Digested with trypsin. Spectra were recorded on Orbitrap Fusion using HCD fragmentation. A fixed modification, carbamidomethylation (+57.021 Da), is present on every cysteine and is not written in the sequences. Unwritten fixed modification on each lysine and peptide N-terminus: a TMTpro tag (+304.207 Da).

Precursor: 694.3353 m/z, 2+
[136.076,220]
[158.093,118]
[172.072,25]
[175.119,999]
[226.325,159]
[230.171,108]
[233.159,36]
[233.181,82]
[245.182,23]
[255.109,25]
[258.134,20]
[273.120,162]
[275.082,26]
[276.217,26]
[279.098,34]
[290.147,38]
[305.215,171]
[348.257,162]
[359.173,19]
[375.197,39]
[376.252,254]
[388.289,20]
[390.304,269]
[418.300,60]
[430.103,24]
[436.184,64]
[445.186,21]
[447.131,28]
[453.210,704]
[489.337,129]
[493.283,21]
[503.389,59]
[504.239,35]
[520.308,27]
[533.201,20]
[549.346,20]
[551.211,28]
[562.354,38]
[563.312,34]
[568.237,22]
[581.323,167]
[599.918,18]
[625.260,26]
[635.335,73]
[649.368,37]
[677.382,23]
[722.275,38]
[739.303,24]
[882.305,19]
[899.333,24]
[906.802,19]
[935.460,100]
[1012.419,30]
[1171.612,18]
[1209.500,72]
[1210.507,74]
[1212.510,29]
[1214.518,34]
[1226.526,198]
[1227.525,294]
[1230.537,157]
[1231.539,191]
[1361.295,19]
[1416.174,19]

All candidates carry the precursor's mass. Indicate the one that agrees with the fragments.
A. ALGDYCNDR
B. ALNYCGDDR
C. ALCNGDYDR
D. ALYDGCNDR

Option C, ALCNGDYDR. How many b and y ions match? 6 for A, 6 for B, 12 for C and 6 for D.

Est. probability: 99%
Explained peaks: {"Imm-Y": 136.076, "y1-NH3": 158.093, "NG internal": 172.072, "y1": 175.119, "y2-NH3": 273.120, "CN internal": 275.082, "DY internal": 279.098, "y2": 290.147, "tag ion": 305.215, "a1": 348.257, "b1": 376.252, "y3-NH3": 436.184, "LCNG internal": 445.186, "CNGD internal": 447.131, "y3": 453.210, "b2": 489.337, "y4-NH3": 551.211, "y4": 568.237, "y5": 625.260, "b3": 649.368, "y6-NH3": 722.275, "y6": 739.303, "y7-NH3": 882.305, "y7": 899.333, "b6": 935.460, "y8": 1012.419}